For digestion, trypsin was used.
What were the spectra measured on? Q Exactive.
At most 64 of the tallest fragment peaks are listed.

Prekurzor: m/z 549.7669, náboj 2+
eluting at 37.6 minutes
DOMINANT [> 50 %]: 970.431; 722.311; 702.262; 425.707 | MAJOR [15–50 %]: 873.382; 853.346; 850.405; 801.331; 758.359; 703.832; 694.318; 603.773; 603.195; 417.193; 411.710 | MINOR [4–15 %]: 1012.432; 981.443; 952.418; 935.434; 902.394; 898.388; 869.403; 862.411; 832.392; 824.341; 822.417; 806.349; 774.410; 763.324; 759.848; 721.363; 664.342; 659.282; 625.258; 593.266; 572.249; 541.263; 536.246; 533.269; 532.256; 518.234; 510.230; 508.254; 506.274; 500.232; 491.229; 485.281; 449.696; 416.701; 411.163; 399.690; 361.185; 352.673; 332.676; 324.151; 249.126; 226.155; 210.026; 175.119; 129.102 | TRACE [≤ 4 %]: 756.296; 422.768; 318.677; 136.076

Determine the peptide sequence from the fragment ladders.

For precursor m/z 549.7669 and charge 2+: neutral mass 1097.519 Da.

Start at 19.018 (water plus a proton) and follow the y series from the C-terminus:
y2 249.126: +230.108 = a gap consistent with E + T, or M + V
y 572.249: +323.123 = a gap consistent with H + W
y 659.282: +87.033 = S
y 873.382: +214.100 = a gap consistent with D + V
y 970.431: +97.049 = P
Going from the last y ion to the whole peptide (MH+): 128.10 = K

The b series is read from the N-terminus and starts from a proton (1.007):
b2 226.155: +225.148 = a gap consistent with K + P
b 664.342: +438.187 = a gap (residues unknown)
b 721.363: +57.021 = G
b 850.405: +129.042 = E
b 981.443: +131.038 = M
Gap between the last b ion and the whole peptide (MH+, less water): 99.07 = V

Given the precursor mass, the b ion at 664.342 and the y ion at 572.249 break bonds that are 137.06 apart: H

Sequence with mass gaps: KP(214.100 Da)SHGEMV.

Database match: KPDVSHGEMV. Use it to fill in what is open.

214.100: DV, 214.095 by calculation
The peptide's calculated mass is 1097.518 Da.

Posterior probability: 99%
Fragment matches:
* 249.13 = y(2)+
* 572.25 = y(5)+
* 659.28 = y(6)+
* 873.38 = y(8)+
* 970.43 = y(9)+
* 226.16 = b(2)+
* 664.34 = b(6)+
* 332.68 = b(6)++
* 721.36 = b(7)+
* 361.19 = b(7)++
* 850.41 = b(8)+
* 425.71 = b(8)++
* 981.44 = b(9)+
* 491.23 = b(9)++
* 952.42 = y(9)-H2O+
* 352.67 = b(7)-NH3++
* 832.39 = b(8)-H2O+
* 416.70 = b(8)-H2O++
* 417.19 = b(8)-NH3++
* 411.16 = int. SHGE
* 536.25 = int. PDVSH
* 593.27 = int. PDVSHG